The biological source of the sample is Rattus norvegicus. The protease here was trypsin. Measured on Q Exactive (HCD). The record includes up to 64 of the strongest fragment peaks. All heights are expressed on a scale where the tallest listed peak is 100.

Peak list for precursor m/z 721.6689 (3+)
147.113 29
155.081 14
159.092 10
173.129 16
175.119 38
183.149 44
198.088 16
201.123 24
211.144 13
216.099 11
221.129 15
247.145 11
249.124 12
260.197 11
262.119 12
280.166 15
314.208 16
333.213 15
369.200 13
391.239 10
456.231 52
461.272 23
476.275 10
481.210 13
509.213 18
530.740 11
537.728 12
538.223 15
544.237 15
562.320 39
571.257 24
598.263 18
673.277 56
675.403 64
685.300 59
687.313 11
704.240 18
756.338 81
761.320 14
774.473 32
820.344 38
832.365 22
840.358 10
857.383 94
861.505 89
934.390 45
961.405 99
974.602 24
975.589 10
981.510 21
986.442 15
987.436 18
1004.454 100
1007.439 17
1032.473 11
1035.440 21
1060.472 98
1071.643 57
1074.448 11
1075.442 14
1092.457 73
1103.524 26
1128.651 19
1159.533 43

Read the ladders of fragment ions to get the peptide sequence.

The precursor has m/z 721.6689 and charge 3+, which gives a neutral mass of 2161.985 Da.

Starting from water plus a proton (19.018), the y series reads from the C-terminus:
y1 175.119: +156.101 = R
y3 369.200: +194.081 = possibly G + H (order not shown)
y4 456.231: +87.031 = S
y5 571.257: +115.026 = D
y6 685.300: +114.043 = N
y7 756.338: +71.038 = A
y8 857.383: +101.045 = T
y9 1004.454: +147.071 = F
y10 1103.524: +99.070 = V
How far from the last y ion to MH+? 1059.47 = residues not identified by this step

Reading the b ions from the N-terminus, with a proton (1.007) as the start:
b? 598.263: +597.256 = residues not identified by this step
b? 761.320: +163.057 = Y
b? 832.365: +71.045 = A
b? 961.405: +129.040 = E
b? 1060.472: +99.067 = V
b? 1159.533: +99.061 = V

Putting the steps together: [597.256]YAEVVFTANDS[194.081]R. This is not a full sequence.

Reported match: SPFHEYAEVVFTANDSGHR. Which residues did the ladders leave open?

Gap 597.256 -> SPFHE (597.255)
Gap 194.081 -> GH (194.080)
The peptide's calculated mass is 2161.982 Da.

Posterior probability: 0.99
Fragment annotation: y1 at 175.119; internal FT-CO at 221.129; internal VF at 247.145; internal FT at 249.124; y3 at 369.200; y4 at 456.231; b8++ at 481.210; b9++ at 530.740; y5 at 571.257; b5 at 598.263; y6 at 685.300; y7 at 756.338; b6 at 761.320; b7 at 832.365; y8-NH3 at 840.358; y8 at 857.383; b8 at 961.405; y9-H2O at 986.442; y9-NH3 at 987.436; y9 at 1004.454; a9 at 1032.473; b9 at 1060.472; y10 at 1103.524; b10 at 1159.533